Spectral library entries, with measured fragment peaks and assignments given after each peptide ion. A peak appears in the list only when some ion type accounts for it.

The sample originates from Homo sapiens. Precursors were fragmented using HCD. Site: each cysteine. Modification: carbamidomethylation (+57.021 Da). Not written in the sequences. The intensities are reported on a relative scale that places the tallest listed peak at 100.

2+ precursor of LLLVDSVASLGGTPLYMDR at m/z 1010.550
227.175 ... 100 [b2]
1280.630 ... 99 [y12]
1209.587 ... 67 [y11]
175.119 ... 64 [y1]
794.385 ... 48 [y6]
1581.767 ... 44 [y15]
340.260 ... 37 [b3]
199.181 ... 36 [a2]
1122.549 ... 35 [y10]
952.463 ... 31 [y8]
1466.715 ... 26 [y14]
136.076 ... 24 [Y immonium]
1379.696 ... 18 [y13]
185.165 ... 18 [internal-LV-CO]
213.159 ... 9 [internal-LV]
421.186 ... 9 [y3]
328.186 ... 9 [internal-LVD]
1680.807 ... 8 [y16]
777.361 ... 7 [y6-NH3]
201.123 ... 6 [internal-SL]
158.093 ... 6 [y1-NH3]
326.244 ... 6 [internal-LLV]
211.143 ... 6 [internal-PL]
623.379 ... 6 [b6-H2O]
183.150 ... 5 [internal-PL-CO]
258.146 ... 5 [internal-SVA]
228.135 ... 5 [internal-LGG]
Probability: 90%

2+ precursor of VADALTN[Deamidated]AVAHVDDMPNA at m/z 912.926
301.150 ... 100 [y3]
212.103 ... 38 [internal-PN]
1524.700 ... 38 [b15]
1393.659 ... 33 [b14]
286.139 ... 30 [b3]
284.124 ... 26 [y3-NH3]
1355.587 ... 22 [y13]
204.098 ... 20 [y2]
357.177 ... 20 [b4]
171.113 ... 16 [b2]
258.108 ... 14 [internal-ADA]
143.118 ... 14 [a2]
187.071 ... 11 [y2-NH3]
371.191 ... 11 [internal-ADAL]
1064.545 ... 11 [b11]
969.408 ... 10 [y9]
329.181 ... 10 [a4]
1254.537 ... 9 [y12]
1163.609 ... 9 [b12]
1496.712 ... 9 [a15]
442.268 ... 8 [a5]
470.263 ... 8 [b5]
757.371 ... 8 [b8]
898.366 ... 7 [y8]
300.153 ... 7 [internal-DAL]
1278.621 ... 7 [b13]
432.187 ... 7 [y4]
Probability: 99%

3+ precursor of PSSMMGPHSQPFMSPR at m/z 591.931
734.362 ... 100 [y6]
949.454 ... 44 [y8]
157.097 ... 25 [a2]
185.091 ... 20 [b2]
862.414 ... 20 [y7]
359.202 ... 18 [y3]
254.113 ... 17 [b3-H2O]
110.071 ... 11 [H immonium]
490.244 ... 11 [y4]
175.118 ... 10 [y1]
167.080 ... 10 [b2-H2O]
620.792 ... 9 [y11++]
272.169 ... 9 [y2]
686.312 ... 9 [y12++]
1183.575 ... 8 [y10]
932.442 ... 7 [y8-NH3]
120.081 ... 7 [F immonium]
543.763 ... 7 [y9++]
272.122 ... 7 [b3]
1086.521 ... 6 [y9]
830.362 ... 6 [y15-NH3++]
255.144 ... 5 [y2-NH3]
Probability: 99%

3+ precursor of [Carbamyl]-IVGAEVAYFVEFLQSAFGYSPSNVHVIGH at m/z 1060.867
313.186 ... 100 [b3]
129.102 ... 82 [a1]
357.176 ... 80 [internal-VGAE]
157.097 ... 68 [b1]
256.165 ... 59 [b2]
1046.539 ... 59 [y10]
1413.677 ... 57 [y13]
513.265 ... 47 [b5]
384.223 ... 43 [b4]
562.306 ... 43 [y5]
959.510 ... 42 [y9]
612.334 ... 38 [b6]
136.076 ... 21 [Y immonium]
2838.379 ... 18 [b26-NH3]
258.107 ... 17 [internal-GAE]
156.076 ... 17 [y1]
213.098 ... 16 [y2]
683.372 ... 15 [b7]
120.081 ... 14 [F immonium]
110.072 ... 13 [H immonium]
376.186 ... 12 [internal-FVE]
382.173 ... 12 [internal-AYF]
463.215 ... 11 [internal-EVAY]
238.152 ... 8 [b2-H2O]
129.066 ... 6 [internal-GA]
Probability: 99%